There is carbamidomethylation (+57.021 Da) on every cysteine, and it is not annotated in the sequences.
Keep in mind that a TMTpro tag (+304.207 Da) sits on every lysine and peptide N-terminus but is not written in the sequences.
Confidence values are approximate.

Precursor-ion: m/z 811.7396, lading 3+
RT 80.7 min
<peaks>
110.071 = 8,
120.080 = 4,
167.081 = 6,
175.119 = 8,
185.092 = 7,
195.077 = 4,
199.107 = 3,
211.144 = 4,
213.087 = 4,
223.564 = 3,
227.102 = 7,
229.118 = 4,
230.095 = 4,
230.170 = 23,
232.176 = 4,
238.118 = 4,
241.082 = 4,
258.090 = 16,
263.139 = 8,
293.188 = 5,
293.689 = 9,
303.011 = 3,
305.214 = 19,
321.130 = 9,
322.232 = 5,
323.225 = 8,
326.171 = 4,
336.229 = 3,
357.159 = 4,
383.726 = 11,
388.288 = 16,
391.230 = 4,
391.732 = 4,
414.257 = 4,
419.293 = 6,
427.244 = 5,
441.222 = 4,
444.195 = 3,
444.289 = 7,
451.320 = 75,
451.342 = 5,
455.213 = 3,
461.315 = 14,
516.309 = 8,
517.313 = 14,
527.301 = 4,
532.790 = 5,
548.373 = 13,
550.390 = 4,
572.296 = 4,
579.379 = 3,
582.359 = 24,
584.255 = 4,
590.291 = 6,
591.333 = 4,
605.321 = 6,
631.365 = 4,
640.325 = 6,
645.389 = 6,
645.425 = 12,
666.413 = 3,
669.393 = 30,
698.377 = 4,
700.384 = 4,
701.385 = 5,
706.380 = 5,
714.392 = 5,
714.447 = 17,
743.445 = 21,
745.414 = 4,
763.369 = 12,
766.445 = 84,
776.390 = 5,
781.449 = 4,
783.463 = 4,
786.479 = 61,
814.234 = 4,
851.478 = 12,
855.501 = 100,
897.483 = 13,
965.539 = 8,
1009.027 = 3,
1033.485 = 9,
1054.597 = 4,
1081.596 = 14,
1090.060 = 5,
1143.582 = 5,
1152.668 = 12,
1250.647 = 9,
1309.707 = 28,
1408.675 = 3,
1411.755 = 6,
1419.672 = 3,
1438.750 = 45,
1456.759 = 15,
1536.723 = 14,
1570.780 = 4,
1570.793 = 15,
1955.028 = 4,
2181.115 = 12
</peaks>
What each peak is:
451.32 y1 +K
582.36 y2 +M
669.39 y3 +S
766.45 y4 +P
383.73 y4++
897.48 y5 +M
461.32 b1 +R
336.23 b3++ +PL
786.48 b4 +D
590.29 b7++ +S[Phospho]PE
1536.72 b10 +VEE
855.50 b5-H3PO4
1081.60 b7-H3PO4
1309.71 b9-H3PO4
1438.75 b10-H3PO4
167.08 internal-PS-H2O
185.09 internal-PS
199.11 internal-PE-CO
211.14 internal-PL
227.10 internal-PE
229.12 internal-LD
326.17 internal-PLD
455.21 internal-PEVE
584.26 internal-PEVEE
305.21 whole tag
Possible identities:
1) RPLDS[Phospho]PEVEEMPSMK (prob. 99%)
Theoretical neutral mass: 2432.1978 Da | Mass error: -0.3 ppm | Explained intensity: 53% | Bonds covered: 9 of 14 | Protein match: Transcription initiation factor TFIID subunit 3 (Taf3, Q5HZG4) | Residues: 179-193 | Protein's organism: Mus musculus

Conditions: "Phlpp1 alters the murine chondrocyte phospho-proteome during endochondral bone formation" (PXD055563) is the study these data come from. The material is from Mus musculus. Sample conditions: material: chondrocytes; extract: phosphopeptide enriched (Fe-NTA); fraction: 05. The proteins underwent trypsin digestion. Instrument for these spectra: Orbitrap Fusion Lumos.